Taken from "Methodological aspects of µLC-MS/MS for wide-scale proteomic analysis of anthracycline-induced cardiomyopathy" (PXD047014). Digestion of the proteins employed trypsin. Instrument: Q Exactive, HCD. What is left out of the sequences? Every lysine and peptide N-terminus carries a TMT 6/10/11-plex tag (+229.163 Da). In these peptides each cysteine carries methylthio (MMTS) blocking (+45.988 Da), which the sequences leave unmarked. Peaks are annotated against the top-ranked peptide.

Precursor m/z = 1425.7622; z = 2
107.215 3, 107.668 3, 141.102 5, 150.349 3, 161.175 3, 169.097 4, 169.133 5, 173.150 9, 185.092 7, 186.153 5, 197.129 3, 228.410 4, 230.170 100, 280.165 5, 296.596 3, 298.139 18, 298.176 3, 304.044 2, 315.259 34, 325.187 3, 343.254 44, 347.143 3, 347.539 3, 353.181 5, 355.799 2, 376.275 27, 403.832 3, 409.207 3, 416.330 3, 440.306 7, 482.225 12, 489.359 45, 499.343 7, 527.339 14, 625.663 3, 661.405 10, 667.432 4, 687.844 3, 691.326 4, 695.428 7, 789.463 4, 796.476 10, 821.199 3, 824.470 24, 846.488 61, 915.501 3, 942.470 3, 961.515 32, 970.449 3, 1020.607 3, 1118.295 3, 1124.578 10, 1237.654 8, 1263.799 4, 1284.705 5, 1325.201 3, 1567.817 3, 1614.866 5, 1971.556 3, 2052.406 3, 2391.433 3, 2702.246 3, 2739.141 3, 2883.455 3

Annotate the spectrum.
376.275 is y1 | 489.359 is y2 | 661.405 is y4 | 789.463 is y5 | 846.488 is y6 | 961.515 is y7 | 1124.578 is y8 | 1237.654 is y9 | 343.254 is b1 | 440.306 is b2 | 527.339 is b3 | 695.428 is b5 | 824.470 is b6 | 1284.705 is b10 | 315.259 is a1 | 499.343 is a3 | 667.432 is a5 | 796.476 is a6 | 141.102 is PA-CO internal | 169.097 is PA internal | 169.133 is PV-CO internal | 185.092 is PS internal | 197.129 is PV internal | 280.165 is PVT-H2O internal | 298.139 is PAE internal | 298.176 is PVT internal | 353.181 is PSPA internal | 482.225 is PSPAE internal | 691.326 is PVTYTE internal | 230.170 is intact tag

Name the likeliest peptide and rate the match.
{"LPSPAEPVTYTEVLYN(deam)GQGDLK": "very strong"}